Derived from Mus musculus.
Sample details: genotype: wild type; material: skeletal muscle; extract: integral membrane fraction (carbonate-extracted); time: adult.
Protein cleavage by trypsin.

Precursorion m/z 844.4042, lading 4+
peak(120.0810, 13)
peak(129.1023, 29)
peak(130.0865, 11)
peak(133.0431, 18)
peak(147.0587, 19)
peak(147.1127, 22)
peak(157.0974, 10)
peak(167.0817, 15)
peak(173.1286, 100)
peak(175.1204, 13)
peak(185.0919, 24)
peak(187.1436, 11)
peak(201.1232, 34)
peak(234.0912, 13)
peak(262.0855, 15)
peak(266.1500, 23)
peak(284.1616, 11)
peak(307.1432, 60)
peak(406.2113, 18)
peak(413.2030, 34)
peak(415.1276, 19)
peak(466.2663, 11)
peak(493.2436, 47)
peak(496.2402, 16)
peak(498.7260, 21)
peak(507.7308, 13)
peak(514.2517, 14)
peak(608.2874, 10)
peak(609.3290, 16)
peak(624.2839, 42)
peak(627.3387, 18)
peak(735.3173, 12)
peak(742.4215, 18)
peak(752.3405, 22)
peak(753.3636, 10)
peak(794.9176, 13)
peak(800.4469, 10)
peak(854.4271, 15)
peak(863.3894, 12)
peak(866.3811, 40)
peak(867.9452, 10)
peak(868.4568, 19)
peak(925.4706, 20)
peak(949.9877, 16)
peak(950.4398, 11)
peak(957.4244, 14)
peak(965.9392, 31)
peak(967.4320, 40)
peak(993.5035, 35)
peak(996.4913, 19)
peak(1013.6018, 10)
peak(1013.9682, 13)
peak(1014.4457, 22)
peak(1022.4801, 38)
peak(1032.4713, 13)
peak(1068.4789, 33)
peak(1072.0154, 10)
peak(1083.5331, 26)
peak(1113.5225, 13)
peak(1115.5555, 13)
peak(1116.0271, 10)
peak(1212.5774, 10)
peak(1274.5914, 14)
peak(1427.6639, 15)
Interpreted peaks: y1-H2O 129.10 | y1-NH3 130.09 | imm C(cam) 133.04 | y1 147.11 | int. PS-CO 157.10 | int. PS-H2O 167.08 | a2 173.13 | int. PS 185.09 | b2 201.12 | int. C(cam)T-CO 234.09 | int. C(cam)T 262.09 | int. PSV-H2O 266.15 | int. PSV 284.16 | y2 307.14 | y3 406.21 | int. PSVE 413.20 | b5-H2O 466.27 | y4 493.24 | int. PSVET 514.25 | y5 624.28 | int. PSVETL 627.34 | y6-NH3 735.32 | y6 752.34 | y7 866.38 | y17-NH3^2 957.42 | y17^2 965.94 | y8 967.43 | y18-NH3^2 1013.97 | y18^2 1022.48 | y9 1068.48 | y19^2 1072.02
Rank 1: SLPSVETLGC(cam)TSVIC(cam)SDKTGTLTTNQMSVC(cam)K (probable, 90%)
Bonds covered: 13 of 30
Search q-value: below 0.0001
Order not shown by the fragments: S1-L2, P3-S12, C15-L22